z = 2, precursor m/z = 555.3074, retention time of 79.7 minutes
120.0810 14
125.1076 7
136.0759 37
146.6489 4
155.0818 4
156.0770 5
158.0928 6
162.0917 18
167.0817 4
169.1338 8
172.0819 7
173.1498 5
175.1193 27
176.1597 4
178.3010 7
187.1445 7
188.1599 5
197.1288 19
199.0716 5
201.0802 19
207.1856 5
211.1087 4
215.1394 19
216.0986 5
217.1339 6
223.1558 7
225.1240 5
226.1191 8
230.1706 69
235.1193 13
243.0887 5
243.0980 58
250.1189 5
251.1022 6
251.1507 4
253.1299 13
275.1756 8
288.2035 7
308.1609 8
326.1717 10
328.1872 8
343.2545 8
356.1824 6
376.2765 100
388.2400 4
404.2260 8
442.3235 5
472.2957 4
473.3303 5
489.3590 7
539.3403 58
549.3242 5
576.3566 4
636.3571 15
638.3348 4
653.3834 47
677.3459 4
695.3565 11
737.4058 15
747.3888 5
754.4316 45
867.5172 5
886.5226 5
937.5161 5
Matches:
#1 [Acetyl]-AELTNYK[TMT6plex] (prob. 65%)
#2 [Acetyl]-AEITNYK[TMT6plex] (prob. 30%)
These differ only by I and L, which have the same mass.
Peak assignments (best match): 136.0759 (Imm-Y); 187.1445 (int LT-CO); 197.1288 (int LT-H2O); 215.1394 (int LT); 216.0986 (int TN); 230.1706 (cleaved tag); 243.0980 (b2+); 328.1872 (a3+); 356.1824 (b3+); 376.2765 (y1+); 539.3403 (y2+); 636.3571 (y3-NH3+); 653.3834 (y3+); 737.4058 (y4-NH3+); 754.4316 (y4+); 867.5172 (y5+)

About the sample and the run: Organism of origin: Mus musculus. Sample conditions: material: spinal cord, Triton X-100 insoluble fraction; extract: 0.5% Triton X-100 insoluble fraction. Enzyme: trypsin. MS/MS acquired on Orbitrap Fusion Lumos.